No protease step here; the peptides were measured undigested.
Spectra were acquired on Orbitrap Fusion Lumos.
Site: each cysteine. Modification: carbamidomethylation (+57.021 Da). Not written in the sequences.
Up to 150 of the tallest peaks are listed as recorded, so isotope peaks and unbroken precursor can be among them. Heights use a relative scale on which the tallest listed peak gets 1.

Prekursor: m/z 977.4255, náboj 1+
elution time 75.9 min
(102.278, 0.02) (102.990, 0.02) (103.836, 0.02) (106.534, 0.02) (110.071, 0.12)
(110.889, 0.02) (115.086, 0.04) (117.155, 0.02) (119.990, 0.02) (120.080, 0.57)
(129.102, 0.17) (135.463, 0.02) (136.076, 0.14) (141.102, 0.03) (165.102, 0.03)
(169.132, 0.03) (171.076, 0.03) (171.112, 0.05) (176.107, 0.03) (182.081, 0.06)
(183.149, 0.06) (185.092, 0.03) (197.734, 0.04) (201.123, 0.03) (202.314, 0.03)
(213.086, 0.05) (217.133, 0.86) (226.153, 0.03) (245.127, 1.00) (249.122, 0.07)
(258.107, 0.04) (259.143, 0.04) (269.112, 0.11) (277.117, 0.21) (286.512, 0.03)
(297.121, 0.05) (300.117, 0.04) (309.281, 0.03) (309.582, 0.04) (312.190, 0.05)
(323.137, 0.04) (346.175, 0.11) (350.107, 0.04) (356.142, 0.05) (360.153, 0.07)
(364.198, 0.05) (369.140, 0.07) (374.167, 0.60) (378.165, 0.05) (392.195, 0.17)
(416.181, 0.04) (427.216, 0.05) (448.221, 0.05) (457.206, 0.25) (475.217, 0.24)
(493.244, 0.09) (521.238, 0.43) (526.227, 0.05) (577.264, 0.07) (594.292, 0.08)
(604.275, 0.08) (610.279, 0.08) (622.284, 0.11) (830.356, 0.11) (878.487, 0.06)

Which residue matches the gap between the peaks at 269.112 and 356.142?
The difference is 87.030, which corresponds to serine (S), residue mass 87.032.

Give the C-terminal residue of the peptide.
Y, tyrosine.

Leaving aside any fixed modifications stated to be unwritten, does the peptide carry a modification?
Nope.

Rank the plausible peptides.
FPFETSSY
P(correct): 0.99
Next best: none found

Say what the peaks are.
m/z 182.081: y1
m/z 269.112: y2
m/z 356.142: y3
m/z 830.356: y7
m/z 245.127: b2
m/z 392.195: b3
m/z 521.238: b4
m/z 622.284: b5
m/z 604.275: b5-H2O
m/z 217.133: a2
m/z 364.198: a3
m/z 493.244: a4
m/z 594.292: a5
m/z 249.122: int. FE-CO
m/z 277.117: int. FE
m/z 360.153: int. FET-H2O
m/z 374.167: int. PFE
m/z 378.165: int. FET
m/z 475.217: int. PFET
m/z 120.080: imm. F
m/z 136.076: imm. Y

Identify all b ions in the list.
b2, b3, b4 and b5.

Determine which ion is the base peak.
The ion at m/z 245.127 is b2, corresponding to the first 2 residues (FP), charge 1+.